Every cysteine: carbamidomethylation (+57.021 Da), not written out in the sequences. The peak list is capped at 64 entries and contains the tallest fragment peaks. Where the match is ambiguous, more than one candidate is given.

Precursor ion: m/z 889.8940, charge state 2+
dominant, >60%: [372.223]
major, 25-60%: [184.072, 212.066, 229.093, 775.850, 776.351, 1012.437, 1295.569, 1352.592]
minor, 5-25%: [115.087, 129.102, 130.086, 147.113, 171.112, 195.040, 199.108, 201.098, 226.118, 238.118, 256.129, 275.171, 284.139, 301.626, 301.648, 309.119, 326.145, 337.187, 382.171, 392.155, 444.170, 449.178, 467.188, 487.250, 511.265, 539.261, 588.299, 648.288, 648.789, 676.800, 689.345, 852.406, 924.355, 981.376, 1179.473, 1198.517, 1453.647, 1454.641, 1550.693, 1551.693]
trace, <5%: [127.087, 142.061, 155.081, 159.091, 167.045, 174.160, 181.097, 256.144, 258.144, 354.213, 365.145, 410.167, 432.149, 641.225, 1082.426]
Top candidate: NNPTGPWCYTTDPQK 0.99
Modifications: only the fixed ones; Molecular formula: C77H111N21O26S; Precursor mass error: +0.3 ppm; Backbone bonds with an ion: 13 of 14; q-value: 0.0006; Precursor neutral mass: 1777.773 Da; Specificity: one end was not made by the enzyme
Fragment matches: 147.11 -> y_1, 275.17 -> y_2, 372.22 -> y_3, 487.25 -> y_4, 588.30 -> y_5, 689.35 -> y_6, 852.41 -> y_7, 1012.44 -> y_8, 1198.52 -> y_9, 1295.57 -> y_10, 648.29 -> y_10(2+), 1352.59 -> y_11, 676.80 -> y_11(2+), 1453.65 -> y_12, 1550.69 -> y_13, 775.85 -> y_13(2+), 229.09 -> b_2, 326.15 -> b_3, 129.10 -> y_1-H2O, 130.09 -> y_1-NH3, 258.14 -> y_2-NH3, 354.21 -> y_3-H2O, 212.07 -> b_2-NH3, 309.12 -> b_3-NH3, 410.17 -> b_4-NH3, 467.19 -> b_5-NH3, 201.10 -> a_2, 127.09 -> internal GP-CO, 155.08 -> internal GP, 171.11 -> internal PT-CO, 181.10 -> internal PT-H2O, 199.11 -> internal PT, 226.12 -> internal PQ, 238.12 -> internal PTG-H2O, 256.13 -> internal PTG, 256.14 -> internal PW-CO, 284.14 -> internal PW, 444.17 -> internal PWC, 539.26 -> internal PTGPW, 159.09 -> W immonium, 648.79 -> y_10(2+) iso1, 776.35 -> y_13(2+) iso1, 1454.64 -> y_12 iso1, 1551.69 -> y_13 iso1

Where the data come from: The biological source of the sample is Xenopus laevis. Recorded for this sample: material: calvaria bone (frontoparietal); time: stage NF60 (metamorphic tadpole). Digestion was done with trypsin. Fragmentation: HCD; instrument: Q Exactive HF-X.